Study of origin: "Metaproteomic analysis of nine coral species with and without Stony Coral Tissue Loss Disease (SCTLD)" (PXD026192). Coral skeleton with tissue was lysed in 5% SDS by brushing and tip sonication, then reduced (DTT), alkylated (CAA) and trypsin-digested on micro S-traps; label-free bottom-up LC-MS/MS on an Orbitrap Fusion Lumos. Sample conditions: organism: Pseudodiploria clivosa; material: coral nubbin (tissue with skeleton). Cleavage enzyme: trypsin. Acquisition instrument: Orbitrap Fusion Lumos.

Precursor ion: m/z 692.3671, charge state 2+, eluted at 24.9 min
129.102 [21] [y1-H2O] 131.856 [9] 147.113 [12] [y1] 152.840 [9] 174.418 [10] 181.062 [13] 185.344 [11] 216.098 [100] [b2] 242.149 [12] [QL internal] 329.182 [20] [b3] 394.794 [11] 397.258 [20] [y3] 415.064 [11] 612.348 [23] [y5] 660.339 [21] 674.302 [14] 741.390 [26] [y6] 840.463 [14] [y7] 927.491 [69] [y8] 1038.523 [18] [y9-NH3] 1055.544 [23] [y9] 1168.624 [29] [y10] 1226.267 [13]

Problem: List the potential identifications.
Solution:
1. SQLQSVESQHIK, confident, 99%